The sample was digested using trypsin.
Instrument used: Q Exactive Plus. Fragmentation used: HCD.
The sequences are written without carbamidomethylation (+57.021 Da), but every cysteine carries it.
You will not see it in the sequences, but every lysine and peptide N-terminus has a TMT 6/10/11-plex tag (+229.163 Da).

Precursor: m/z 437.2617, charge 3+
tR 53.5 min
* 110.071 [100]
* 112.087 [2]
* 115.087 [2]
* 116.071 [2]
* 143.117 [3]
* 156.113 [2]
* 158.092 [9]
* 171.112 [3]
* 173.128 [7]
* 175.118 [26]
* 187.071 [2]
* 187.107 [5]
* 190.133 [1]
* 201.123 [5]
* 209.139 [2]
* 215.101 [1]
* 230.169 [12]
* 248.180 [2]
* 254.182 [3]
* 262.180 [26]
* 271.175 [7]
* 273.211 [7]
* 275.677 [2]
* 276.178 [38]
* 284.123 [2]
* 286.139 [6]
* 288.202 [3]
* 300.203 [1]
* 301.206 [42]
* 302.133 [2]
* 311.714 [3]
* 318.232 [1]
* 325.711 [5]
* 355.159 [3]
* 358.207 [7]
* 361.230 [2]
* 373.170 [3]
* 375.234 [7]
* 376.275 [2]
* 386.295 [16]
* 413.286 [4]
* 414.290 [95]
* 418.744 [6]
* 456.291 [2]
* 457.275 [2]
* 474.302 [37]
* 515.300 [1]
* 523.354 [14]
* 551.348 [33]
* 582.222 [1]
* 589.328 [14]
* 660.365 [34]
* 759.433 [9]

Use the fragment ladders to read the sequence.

With a charge of 3+, the precursor at m/z 437.2617 amounts to 1308.763 Da as a neutral molecule.

y series | from C-terminus | start H2O + H+ (19.018):
y1 175.118: +156.100 = R
y2 288.202: +113.084 = L/I
y3 375.234: +87.032 = S
y4 474.302: +99.068 = V
y5 589.328: +115.026 = D
y6 660.365: +71.037 = A
y7 759.433: +99.068 = V
Remainder from the last y ion to MH+: 550.34 = an unassigned stretch

b ions read from the N-terminal end; the starting point is a proton (1.007):
b1 301.206: +300.199 = A with the terminal +229.16
b2 414.290: +113.084 = L/I
b3 551.348: +137.058 = H

Peptide match ALHVADVSLR; calc. mass 1308.772 Da. Note that the steps do not separate L from I.

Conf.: 99%
Interpreted peaks:
immonium H: 110.071
b2: 414.290
b1: 301.206
b3^2: 276.178
y4: 474.302
y6: 660.365
b3: 551.348
y1: 175.118
a2: 386.295
a3: 523.354
y5: 589.328
tag ion: 230.169
y1-17: 158.092
y7: 759.433
internal-SL-28: 173.128
y3-17: 358.207
a1: 273.211
y3: 375.234
y2-17: 271.175
internal-VAD: 286.139
b6^2: 418.744
b4^2: 325.711
internal-SL: 201.123
internal-VS: 187.107
internal-VA-28: 143.117
internal-ADVS: 373.170
internal-VA: 171.112
y2: 288.202
immonium R-17: 112.087
y4-18: 456.291
b5^2: 361.230
internal-DVS-18: 284.123
internal-DVS: 302.133
y4-17: 457.275
internal-AD: 187.071
internal-DV: 215.101